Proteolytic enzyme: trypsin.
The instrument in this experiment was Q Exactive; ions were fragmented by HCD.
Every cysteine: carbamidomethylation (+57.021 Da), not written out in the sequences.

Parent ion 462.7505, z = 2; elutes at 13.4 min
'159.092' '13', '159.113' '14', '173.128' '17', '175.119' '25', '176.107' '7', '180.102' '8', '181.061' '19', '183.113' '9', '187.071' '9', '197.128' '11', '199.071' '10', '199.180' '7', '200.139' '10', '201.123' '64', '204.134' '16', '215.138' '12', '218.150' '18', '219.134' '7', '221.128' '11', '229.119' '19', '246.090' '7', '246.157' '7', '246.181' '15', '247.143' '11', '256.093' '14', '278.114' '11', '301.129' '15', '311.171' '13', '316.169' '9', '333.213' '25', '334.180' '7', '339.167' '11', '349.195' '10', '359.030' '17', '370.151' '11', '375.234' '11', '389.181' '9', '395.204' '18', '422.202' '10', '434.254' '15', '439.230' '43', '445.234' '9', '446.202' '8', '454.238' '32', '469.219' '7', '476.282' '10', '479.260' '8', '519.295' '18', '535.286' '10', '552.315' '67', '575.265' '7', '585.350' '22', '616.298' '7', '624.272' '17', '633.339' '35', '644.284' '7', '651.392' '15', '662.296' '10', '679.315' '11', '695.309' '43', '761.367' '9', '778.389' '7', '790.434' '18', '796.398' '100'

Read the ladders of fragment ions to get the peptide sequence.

The precursor sits at m/z 462.7505 with charge 2+, so the neutral mass is 923.486 Da.

y ladder, starting at 19.018 for water plus a proton, read from the C-terminus:
y2 246.181: +227.163 = a gap that could be K + V
y3 333.213: +87.032 = S
y4 519.295: +186.082 = W
y5 633.339: +114.044 = N
y6 796.398: +163.059 = Y
Step from the last y ion to MH+: 128.10 = K

b ladder, starting at 1.007 for a proton, read from the N-terminus:
b? 679.315: +678.308 = a stretch that the mass alone does not identify
b? 778.389: +99.074 = V
Last b -> MH+ - H2O (whole peptide): 128.09 = K

It matches KYNWSVK, which is 923.487 Da by calculation.

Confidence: very high
Annotated peaks:
ion	m/z
immonium W	159.092
y2	246.181
y3	333.213
b3-NH3	389.181
precursor-NH3^2	454.238
y4	519.295
b4-NH3	575.265
y5	633.339
b5-NH3	662.296
b5	679.315
b6-NH3	761.367
b6	778.389
y6	796.398